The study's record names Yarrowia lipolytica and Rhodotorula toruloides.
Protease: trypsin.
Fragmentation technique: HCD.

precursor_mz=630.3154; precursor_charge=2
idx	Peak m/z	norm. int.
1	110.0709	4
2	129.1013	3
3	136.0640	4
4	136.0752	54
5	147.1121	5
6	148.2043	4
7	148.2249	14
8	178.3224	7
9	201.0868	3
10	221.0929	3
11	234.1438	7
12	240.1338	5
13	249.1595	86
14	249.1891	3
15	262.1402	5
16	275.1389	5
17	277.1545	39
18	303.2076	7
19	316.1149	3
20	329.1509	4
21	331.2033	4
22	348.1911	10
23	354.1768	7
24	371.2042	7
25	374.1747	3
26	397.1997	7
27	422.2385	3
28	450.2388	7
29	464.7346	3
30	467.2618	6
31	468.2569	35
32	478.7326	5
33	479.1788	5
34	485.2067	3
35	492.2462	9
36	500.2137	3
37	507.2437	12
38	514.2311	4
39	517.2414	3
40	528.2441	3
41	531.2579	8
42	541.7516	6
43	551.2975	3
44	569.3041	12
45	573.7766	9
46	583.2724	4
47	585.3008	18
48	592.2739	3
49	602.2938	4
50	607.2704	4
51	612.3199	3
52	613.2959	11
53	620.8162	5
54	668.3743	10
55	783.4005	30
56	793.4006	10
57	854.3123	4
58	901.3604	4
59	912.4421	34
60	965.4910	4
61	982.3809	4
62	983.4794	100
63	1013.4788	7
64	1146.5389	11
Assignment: LYAEDVTPHSK 99%
Modified residues: none
Chemical formula: C56H86N14O19
Precursor mass error: -2.5 ppm
Explained intensity: 68%
Bonds covered: 10 of 10
Neutral mass: 1258.616 Da
Order not shown by the fragments: none
Peak annotations:
y9: 983.4794
a2: 249.1595
immonium Y: 136.0752
b2: 277.1545
y4: 468.2569
y8: 912.4421
y7: 783.4005
y5: 569.3041
y10: 1146.5389
y6: 668.3743
b3: 348.1911
y10^2+: 573.7766
y9^2+: 492.2462
y2: 234.1438
y3-17: 354.1768
y3: 371.2042
y1: 147.1121
internal YAED: 479.1788
immonium H: 110.0709
y1-18: 129.1013
y5-18: 551.2975
internal AE: 201.0868
internal AED: 316.1149